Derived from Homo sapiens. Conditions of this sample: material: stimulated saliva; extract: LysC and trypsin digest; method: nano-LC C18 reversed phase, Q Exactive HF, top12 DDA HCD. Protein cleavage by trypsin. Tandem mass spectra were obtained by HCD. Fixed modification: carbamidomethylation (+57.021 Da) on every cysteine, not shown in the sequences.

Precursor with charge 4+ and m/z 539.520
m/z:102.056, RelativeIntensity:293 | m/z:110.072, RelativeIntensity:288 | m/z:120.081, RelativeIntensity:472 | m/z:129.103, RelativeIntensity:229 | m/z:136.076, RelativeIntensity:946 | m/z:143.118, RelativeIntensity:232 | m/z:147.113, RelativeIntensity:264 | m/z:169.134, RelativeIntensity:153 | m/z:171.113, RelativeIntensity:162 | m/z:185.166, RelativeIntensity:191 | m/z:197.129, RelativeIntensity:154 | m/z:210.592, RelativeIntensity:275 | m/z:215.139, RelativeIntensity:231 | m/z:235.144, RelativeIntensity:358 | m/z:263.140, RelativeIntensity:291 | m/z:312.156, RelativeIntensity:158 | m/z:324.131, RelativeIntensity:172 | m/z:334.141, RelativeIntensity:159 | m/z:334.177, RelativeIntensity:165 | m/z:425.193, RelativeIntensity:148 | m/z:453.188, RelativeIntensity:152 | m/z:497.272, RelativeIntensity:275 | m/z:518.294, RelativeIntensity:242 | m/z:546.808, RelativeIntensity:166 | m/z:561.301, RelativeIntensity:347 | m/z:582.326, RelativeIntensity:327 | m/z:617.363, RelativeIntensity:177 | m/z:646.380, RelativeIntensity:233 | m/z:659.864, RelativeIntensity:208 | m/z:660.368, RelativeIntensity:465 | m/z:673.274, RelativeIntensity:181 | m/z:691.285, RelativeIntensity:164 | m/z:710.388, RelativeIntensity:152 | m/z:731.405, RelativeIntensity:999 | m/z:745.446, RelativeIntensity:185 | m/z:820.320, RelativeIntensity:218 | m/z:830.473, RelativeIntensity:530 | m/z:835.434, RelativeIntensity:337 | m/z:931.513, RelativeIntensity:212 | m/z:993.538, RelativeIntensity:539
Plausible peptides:
* Q(+0.98)GHFYGETAAVYVAVEERK, probability 99%
Modified residues: deamidation on Q1
Share of listed intensity explained: 72%
Neutral mass: 2154.051 Da
Stretches of unproven order: Q1-H3, F4-G6, T8-A9, E16-R18
Assignments: {"a1": 102.056, "H immonium": 110.072, "F immonium": 120.081, "y1-18": 129.103, "Y immonium": 136.076, "int(AV-28)": 143.118, "y1": 147.113, "int(AV)": 171.113, "int(VY-28)": 235.144, "int(VY)": 263.140, "b3": 324.131, "int(AVY)": 334.177, "b4-18": 453.188, "y8^2+": 497.272, "y9^2+": 546.808, "y4": 561.301, "y10^2+": 582.326, "y5": 660.368, "b6-18": 673.274, "b6": 691.285, "y6": 731.405, "b7": 820.320, "y7": 830.473, "y8": 993.538}